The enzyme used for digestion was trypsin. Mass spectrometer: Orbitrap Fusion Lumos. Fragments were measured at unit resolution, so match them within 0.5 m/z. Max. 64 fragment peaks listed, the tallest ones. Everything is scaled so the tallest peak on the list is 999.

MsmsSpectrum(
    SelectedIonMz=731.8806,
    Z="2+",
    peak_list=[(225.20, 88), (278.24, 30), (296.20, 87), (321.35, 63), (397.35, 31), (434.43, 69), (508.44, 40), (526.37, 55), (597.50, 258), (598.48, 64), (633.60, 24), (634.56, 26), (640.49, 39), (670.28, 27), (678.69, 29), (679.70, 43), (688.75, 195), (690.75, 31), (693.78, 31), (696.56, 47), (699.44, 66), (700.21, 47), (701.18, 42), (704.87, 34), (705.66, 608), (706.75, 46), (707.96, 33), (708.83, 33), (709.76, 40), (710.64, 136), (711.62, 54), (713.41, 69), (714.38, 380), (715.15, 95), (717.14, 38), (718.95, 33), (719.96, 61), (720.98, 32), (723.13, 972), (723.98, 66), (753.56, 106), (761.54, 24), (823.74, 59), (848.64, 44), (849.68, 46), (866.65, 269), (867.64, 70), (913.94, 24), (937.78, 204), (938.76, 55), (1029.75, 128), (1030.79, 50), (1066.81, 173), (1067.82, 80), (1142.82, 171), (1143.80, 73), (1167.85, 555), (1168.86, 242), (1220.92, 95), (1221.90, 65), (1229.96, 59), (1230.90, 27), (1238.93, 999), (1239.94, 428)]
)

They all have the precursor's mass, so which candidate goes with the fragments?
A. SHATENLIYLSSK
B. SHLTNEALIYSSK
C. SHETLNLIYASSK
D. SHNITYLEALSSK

Choose A, SHATENLIYLSSK. Matched ions (b and y): 20 for A, 10 for B, 6 for C and 9 for D.

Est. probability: 0.99
Marked peaks:
| m/z | ion |
|---|---|
| 321.35 | y3 |
| 434.43 | y4 |
| 597.50 | y5 |
| 710.64 | y6 |
| 823.74 | y7 |
| 937.78 | y8 |
| 1066.81 | y9 |
| 1167.85 | y10 |
| 1238.93 | y11 |
| 688.75 | y12++ |
| 225.20 | b2 |
| 296.20 | b3 |
| 397.35 | b4 |
| 526.37 | b5 |
| 640.49 | b6 |
| 753.56 | b7 |
| 866.65 | b8 |
| 1029.75 | b9 |
| 1142.82 | b10 |
| 1229.96 | b11 |
| 1220.92 | y11-H2O |
| 278.24 | b3-H2O |
| 508.44 | b5-H2O |
| 848.64 | b8-H2O |
| 849.68 | b8-NH3 |
| 723.13 | precursor-H2O++ |
| 598.48 | y5 13C |
| 711.62 | y6 13C |
| 867.64 | b8 13C |
| 938.76 | y8 13C |
| 1030.79 | b9 13C |
| 1067.82 | y9 13C |
| 1143.80 | b10 13C |
| 1168.86 | y10 13C |
| 1230.90 | b11 13C |
| 1239.94 | y11 13C |